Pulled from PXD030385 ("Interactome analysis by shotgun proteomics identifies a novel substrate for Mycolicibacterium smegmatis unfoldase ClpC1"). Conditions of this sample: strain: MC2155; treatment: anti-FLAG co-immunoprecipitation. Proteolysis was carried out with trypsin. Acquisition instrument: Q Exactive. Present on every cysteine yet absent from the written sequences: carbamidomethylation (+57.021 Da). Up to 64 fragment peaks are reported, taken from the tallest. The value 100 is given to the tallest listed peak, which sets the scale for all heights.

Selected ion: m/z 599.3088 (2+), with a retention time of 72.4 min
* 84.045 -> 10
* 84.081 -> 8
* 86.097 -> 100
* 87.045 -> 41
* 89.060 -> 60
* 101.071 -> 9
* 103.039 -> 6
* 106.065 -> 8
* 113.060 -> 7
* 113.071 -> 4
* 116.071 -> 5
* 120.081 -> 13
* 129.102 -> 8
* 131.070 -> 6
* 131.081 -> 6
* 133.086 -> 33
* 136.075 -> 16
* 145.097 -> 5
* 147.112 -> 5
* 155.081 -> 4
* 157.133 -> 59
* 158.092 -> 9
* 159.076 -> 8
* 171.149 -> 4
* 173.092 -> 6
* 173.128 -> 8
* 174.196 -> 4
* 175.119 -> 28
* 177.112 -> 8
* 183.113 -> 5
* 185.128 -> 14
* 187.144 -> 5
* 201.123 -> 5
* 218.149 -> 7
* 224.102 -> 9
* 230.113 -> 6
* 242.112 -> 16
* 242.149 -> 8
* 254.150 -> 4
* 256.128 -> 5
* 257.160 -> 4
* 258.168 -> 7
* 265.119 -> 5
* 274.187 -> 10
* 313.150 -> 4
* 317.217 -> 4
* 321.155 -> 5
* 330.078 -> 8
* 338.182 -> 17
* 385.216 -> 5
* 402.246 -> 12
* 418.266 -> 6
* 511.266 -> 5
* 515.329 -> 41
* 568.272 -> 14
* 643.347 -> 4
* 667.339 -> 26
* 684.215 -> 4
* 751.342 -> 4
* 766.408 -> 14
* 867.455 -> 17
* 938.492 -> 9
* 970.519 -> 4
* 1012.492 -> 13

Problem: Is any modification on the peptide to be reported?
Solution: Nope.

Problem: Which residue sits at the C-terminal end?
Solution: R, arginine.

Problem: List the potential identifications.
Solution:
1) ASTATVVTEYR (prob. 99%)

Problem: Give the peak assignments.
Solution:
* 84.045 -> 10 [imm E-18]
* 84.081 -> 8 [?]
* 86.097 -> 100 [?]
* 87.045 -> 41 [?]
* 89.060 -> 60 [?]
* 101.071 -> 9 [?]
* 103.039 -> 6 [?]
* 106.065 -> 8 [?]
* 113.060 -> 7 [?]
* 113.071 -> 4 [?]
* 116.071 -> 5 [?]
* 120.081 -> 13 [?]
* 129.102 -> 8 [?]
* 131.070 -> 6 [?]
* 131.081 -> 6 [a2]
* 133.086 -> 33 [?]
* 136.075 -> 16 [imm Y]
* 145.097 -> 5 [?]
* 147.112 -> 5 [?]
* 155.081 -> 4 [?]
* 157.133 -> 59 [?]
* 158.092 -> 9 [y1-17]
* 159.076 -> 8 [b2]
* 171.149 -> 4 [?]
* 173.092 -> 6 [?]
* 173.128 -> 8 [?]
* 174.196 -> 4 [?]
* 175.119 -> 28 [y1]
* 177.112 -> 8 [?]
* 183.113 -> 5 [?]
* 185.128 -> 14 [?]
* 187.144 -> 5 [?]
* 201.123 -> 5 [?]
* 218.149 -> 7 [?]
* 224.102 -> 9 [?]
* 230.113 -> 6 [?]
* 242.112 -> 16 [b3-18]
* 242.149 -> 8 [?]
* 254.150 -> 4 [?]
* 256.128 -> 5 [?]
* 257.160 -> 4 [?]
* 258.168 -> 7 [?]
* 265.119 -> 5 [?]
* 274.187 -> 10 [?]
* 313.150 -> 4 [b4-18]
* 317.217 -> 4 [?]
* 321.155 -> 5 [y2-17]
* 330.078 -> 8 [?]
* 338.182 -> 17 [y2]
* 385.216 -> 5 [?]
* 402.246 -> 12 [?]
* 418.266 -> 6 [?]
* 511.266 -> 5 [y9-18(2+)]
* 515.329 -> 41 [?]
* 568.272 -> 14 [y4]
* 643.347 -> 4 [?]
* 667.339 -> 26 [y5]
* 684.215 -> 4 [?]
* 751.342 -> 4 [?]
* 766.408 -> 14 [y6]
* 867.455 -> 17 [y7]
* 938.492 -> 9 [y8]
* 970.519 -> 4 [?]
* 1012.492 -> 13 [?]

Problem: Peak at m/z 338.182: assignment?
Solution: m/z 338.182 corresponds to y2, i.e. the last 2 residues (YR), charge 1+.

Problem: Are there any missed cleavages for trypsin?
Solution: Count: 0.